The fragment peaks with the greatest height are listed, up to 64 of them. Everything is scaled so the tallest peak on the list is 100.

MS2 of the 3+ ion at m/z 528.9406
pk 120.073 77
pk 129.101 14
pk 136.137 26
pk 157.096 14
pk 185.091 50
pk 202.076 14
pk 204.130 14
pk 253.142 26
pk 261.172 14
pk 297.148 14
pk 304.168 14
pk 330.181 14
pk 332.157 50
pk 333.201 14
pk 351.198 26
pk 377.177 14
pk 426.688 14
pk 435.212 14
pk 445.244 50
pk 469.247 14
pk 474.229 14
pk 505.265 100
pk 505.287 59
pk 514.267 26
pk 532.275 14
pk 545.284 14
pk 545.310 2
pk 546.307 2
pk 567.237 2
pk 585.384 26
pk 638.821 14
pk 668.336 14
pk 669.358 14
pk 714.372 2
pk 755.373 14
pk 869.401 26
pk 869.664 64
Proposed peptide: [+42.0106]-AAFLSALNSYPGFGK
Match confidence: highly likely, 90%
Elemental formula: C75H109N17O21; Explained intensity: 49%; Cleavages seen: 10 of 14; Observed mass: 1583.800 Da; Order not fixed by the main ion series: A1-A2, A6-L7, P11-G12, G14-K15
Assignments:
pk 120.073 77 n/a
pk 129.101 14 y1-H2O
pk 136.137 26 n/a
pk 157.096 14 a2
pk 185.091 50 b2
pk 202.076 14 n/a
pk 204.130 14 y2
pk 253.142 26 y5++
pk 261.172 14 n/a
pk 297.148 14 n/a
pk 304.168 14 a3
pk 330.181 14 n/a
pk 332.157 50 b3
pk 333.201 14 n/a
pk 351.198 26 y3
pk 377.177 14 n/a
pk 426.688 14 y8-NH3++
pk 435.212 14 y8++
pk 445.244 50 b4
pk 469.247 14 n/a
pk 474.229 14 n/a
pk 505.265 100 n/a
pk 505.287 59 y5
pk 514.267 26 b5-H2O
pk 532.275 14 b5
pk 545.284 14 n/a
pk 545.310 2 n/a
pk 546.307 2 n/a
pk 567.237 2 n/a
pk 585.384 26 n/a
pk 638.821 14 n/a
pk 668.336 14 y6
pk 669.358 14 n/a
pk 714.372 2 n/a
pk 755.373 14 y7
pk 869.401 26 y8
pk 869.664 64 n/a

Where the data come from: The sample was obtained from Vitis vinifera. The study optimises a vacuum-infiltration-centrifugation method to extract apoplastic fluid from grapevine leaves for simultaneous proteome and metabolome profiling. Two cultivars, Trincadeira and Regent, were sampled from clonal plants. Proteins were fractionated by 1D gel and digested in-gel. Conditions of this sample: material: leaf apoplastic fluid; extract: apoplastic proteins, methanol/ammonium acetate precipitated, in-gel trypsin digest. Protein cleavage by trypsin. What were the spectra measured on? TripleTOF 6600.